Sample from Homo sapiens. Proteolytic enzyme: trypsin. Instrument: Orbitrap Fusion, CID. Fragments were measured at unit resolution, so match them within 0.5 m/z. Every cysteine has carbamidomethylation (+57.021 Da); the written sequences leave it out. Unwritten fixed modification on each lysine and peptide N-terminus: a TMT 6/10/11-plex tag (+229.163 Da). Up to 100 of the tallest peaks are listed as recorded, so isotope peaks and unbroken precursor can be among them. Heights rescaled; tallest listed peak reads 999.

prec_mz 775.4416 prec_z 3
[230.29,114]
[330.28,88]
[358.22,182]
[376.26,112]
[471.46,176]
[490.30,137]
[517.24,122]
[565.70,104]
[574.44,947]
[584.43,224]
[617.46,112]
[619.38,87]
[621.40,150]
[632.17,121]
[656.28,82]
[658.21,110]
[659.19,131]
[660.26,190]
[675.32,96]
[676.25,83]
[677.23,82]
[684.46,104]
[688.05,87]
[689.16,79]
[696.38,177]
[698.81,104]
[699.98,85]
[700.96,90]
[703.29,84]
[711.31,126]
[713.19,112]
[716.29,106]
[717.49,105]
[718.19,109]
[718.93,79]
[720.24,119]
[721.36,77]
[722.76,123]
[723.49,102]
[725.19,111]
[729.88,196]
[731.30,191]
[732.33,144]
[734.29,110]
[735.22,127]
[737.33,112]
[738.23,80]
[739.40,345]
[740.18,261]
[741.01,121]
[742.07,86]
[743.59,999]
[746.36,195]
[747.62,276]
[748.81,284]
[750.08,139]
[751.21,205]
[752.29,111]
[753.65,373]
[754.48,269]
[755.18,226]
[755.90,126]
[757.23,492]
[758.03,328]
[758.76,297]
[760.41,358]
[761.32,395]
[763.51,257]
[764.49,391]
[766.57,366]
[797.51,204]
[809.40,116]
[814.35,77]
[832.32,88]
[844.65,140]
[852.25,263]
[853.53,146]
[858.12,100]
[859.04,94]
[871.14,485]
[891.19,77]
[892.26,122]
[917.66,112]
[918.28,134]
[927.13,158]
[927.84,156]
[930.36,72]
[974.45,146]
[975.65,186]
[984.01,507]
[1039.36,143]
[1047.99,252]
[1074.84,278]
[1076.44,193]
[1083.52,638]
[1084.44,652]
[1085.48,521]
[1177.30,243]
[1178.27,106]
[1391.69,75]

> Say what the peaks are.
y6(2+) at 574.44, y13(2+) at 984.01, y11(2+) at 871.14, b3 at 584.43, y10(2+) at 797.51, b1 at 358.22, y8(2+) at 696.38, b2 at 471.46, y12(2+) at 927.84, b11(2+) at 853.53, y2 at 490.30, b12(2+) at 918.28, y7(2+) at 632.17, y1 at 376.26, a1 at 330.28, y3 at 619.38, b5-H2O at 814.35, y8 at 1391.69

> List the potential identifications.
QLIFTTEDNGKENK - firm